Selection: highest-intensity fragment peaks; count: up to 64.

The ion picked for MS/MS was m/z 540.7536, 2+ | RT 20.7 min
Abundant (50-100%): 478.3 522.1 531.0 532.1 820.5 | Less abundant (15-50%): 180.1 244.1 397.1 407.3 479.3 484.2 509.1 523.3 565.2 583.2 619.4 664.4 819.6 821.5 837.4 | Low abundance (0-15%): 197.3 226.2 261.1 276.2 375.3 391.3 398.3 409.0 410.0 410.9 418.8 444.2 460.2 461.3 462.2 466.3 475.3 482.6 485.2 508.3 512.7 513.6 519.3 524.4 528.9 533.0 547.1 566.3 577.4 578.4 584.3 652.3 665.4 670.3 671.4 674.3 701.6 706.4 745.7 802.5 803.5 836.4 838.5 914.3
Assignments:
- y3+, 407.3
- y5+, 619.4
- y6+, 706.4
- y7+, 820.5
- y7++, 410.9
- y8++, 484.2
- b2+, 261.1
- b3+, 375.3
- b4+, 462.2
- b6+, 674.3
- b7+, 837.4
- y2-H2O+, 226.2
- b4-H2O+, 444.2
- y2+ or b2-NH3+, 244.1
- y7+ M+1, 821.5
- b7+ M+1, 838.5
Candidate peptides: {"LM(ox)NSPDYPK": "99%"}
Error: -2.9 ppm
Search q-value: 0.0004
Measured neutral mass: 1079.493 Da
Order not fixed by the main ion series: P5-D6, P8-K9

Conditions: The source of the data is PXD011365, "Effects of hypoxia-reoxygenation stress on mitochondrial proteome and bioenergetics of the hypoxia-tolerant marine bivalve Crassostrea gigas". organism=Magallana gigas. Recorded for this sample: material: gill mitochondria. Peptides were generated by digestion with trypsin. Fragmentation technique: CID. Fragment masses are of low resolution, good to about 0.5 m/z.